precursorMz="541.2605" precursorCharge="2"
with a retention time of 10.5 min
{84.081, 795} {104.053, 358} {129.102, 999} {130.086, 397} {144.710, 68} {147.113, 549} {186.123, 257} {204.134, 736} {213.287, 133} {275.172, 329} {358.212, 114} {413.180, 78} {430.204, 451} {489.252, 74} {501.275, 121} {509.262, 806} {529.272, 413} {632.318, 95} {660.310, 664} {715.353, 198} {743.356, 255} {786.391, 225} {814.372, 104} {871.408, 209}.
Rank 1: RGTDVMM[Oxidation]AGK
Match confidence: 0.95
PTMs: oxidation on M7
Precursor mass error: +0.8 ppm
Bond coverage: 6 of 9
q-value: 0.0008
Fragment assignments:
{84.081, 795} [imm(K-NH3)] {104.053, 358} [imm(M)] {129.102, 999} [y1-H2O] {130.086, 397} [y1-NH3] {144.710, 68} [?] {147.113, 549} [y1] {186.123, 257} [y2-H2O] {204.134, 736} [y2] {213.287, 133} [?] {275.172, 329} [y3] {358.212, 114} [?] {413.180, 78} [b4-NH3] {430.204, 451} [b4] {489.252, 74} [y5-CH4SO] {501.275, 121} [a5] {509.262, 806} [prec-CH4SO^2+] {529.272, 413} [b5] {632.318, 95} [a6] {660.310, 664} [b6] {715.353, 198} [?] {743.356, 255} [?] {786.391, 225} [?] {814.372, 104} [?] {871.408, 209} [b9-CH4SO].

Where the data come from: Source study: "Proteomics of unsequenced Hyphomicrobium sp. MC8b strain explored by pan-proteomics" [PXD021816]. Organism: Hyphomicrobium sp. MC8b. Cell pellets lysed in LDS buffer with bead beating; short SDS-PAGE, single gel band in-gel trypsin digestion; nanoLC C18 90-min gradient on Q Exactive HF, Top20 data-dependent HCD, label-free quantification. The peptides come from proteins digested with trypsin. What were the spectra measured on? Q Exactive HF.